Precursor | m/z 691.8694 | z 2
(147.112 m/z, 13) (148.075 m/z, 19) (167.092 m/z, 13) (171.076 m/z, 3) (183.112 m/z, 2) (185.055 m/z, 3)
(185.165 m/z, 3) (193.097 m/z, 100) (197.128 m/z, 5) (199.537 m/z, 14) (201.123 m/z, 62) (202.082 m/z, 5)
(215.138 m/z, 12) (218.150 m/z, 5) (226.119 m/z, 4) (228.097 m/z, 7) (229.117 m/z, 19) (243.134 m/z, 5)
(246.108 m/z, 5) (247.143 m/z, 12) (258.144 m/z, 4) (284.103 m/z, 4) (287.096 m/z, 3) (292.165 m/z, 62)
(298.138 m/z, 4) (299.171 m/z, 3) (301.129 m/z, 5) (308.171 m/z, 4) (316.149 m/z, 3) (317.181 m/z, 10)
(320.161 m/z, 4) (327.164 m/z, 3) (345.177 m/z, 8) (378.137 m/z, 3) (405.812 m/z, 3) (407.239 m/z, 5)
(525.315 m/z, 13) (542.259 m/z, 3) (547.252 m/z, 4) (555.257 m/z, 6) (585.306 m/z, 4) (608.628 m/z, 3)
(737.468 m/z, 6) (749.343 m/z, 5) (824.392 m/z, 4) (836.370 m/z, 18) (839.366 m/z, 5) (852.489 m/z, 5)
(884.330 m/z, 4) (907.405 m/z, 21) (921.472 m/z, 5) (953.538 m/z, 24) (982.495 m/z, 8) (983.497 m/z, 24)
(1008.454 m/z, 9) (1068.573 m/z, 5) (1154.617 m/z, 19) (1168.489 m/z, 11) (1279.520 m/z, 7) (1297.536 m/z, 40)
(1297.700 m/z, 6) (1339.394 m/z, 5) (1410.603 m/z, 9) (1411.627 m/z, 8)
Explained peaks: 147.112 (y1), 218.150 (y2), 525.315 (y4), 737.468 (y6), 852.489 (y7), 953.538 (y8), 1154.617 (y10), 229.117 (b2), 316.149 (b3), 298.138 (b3-H2O), 201.123 (a2), 407.239 (internal LVH(+57.02))
ID: DLSNTDLVH(+57.02)IAK (prob. 40%) or something unlisted (prob. 60%)

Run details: Species: Schistosoma mansoni. Sample conditions: material: esophageal fragment of adult worm; time: adult, 45 days after mouse infection. The sample was digested using trypsin. These spectra were measured on Q Exactive HF.